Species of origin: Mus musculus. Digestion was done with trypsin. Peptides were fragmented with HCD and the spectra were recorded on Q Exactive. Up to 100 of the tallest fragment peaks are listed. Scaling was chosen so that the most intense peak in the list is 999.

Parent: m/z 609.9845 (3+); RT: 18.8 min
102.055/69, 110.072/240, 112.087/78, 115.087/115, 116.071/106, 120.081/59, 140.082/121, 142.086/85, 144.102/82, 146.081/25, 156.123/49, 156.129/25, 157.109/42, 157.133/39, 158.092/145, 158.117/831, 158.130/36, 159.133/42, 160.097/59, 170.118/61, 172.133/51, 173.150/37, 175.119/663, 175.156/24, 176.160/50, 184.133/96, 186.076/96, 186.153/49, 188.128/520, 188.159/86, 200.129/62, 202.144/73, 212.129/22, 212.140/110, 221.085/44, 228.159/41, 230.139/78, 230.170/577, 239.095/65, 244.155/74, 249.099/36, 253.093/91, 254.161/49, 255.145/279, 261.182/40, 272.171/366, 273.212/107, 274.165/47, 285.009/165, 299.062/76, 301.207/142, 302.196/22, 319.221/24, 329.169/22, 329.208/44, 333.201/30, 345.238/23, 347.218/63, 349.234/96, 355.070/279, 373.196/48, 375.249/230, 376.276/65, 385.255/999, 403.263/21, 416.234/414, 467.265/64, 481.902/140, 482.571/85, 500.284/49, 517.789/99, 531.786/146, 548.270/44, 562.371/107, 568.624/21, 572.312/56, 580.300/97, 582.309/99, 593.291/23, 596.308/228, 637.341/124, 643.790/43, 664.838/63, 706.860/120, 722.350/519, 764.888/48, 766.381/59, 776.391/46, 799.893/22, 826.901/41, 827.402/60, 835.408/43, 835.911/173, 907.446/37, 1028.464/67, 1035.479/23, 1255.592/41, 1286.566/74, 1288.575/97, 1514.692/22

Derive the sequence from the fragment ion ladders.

Converting the precursor at m/z 609.9845 (3+) to neutral mass gives 1826.932 Da.

y-ion series, C-terminus onward, starting at 19.018 (water plus a proton):
y1 175.119: +156.101 = R
y2 272.171: +97.052 = P
y3 385.255: +113.084 = L/I
y4 500.284: +115.029 = D
y5 637.341: +137.057 = H
y6 766.381: +129.040 = E
Intact peptide (MH+) less the final y ion: 1061.56 = a stretch that the mass alone does not identify

Stepping through the b ions from the N-terminus, beginning from a proton (1.007):
b1 301.207: +300.200 = A with the terminal +229.16
b2 416.234: +115.027 = D

Given the precursor mass, the b ion at 416.234 and the y ion at 766.381 break bonds that are 646.33 apart: a stretch that the mass alone does not identify

Partial sequence: (+229.16)-AD<646.33>EHDLPR. Any L could be I.

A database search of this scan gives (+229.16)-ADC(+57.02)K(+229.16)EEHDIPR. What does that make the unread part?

646.33: C(+57.02)K(+229.16)E, 646.331 by calculation
The whole peptide comes to 1826.935 Da, against 1826.932 measured.

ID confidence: secure
Assignments: [(102.06, "Imm-E"), (110.07, "Imm-H"), (112.09, "Imm-R-NH3"), (157.11, "y(1)-H2O"), (158.09, "y(1)-NH3"), (175.12, "y(1)"), (230.17, "whole tag"), (253.09, "internal HD"), (254.16, "y(2)-H2O"), (255.15, "y(2)-NH3"), (272.17, "y(2)"), (273.21, "a(1)"), (301.21, "b(1)"), (385.26, "y(3)"), (416.23, "b(2)"), (467.27, "b(4)++"), (500.28, "y(4)"), (531.79, "b(5)++"), (548.27, "a(3)"), (596.31, "b(6)++"), (637.34, "y(5)"), (664.84, "b(7)++"), (706.86, "y(9)++"), (722.35, "b(8)++"), (766.38, "y(6)")]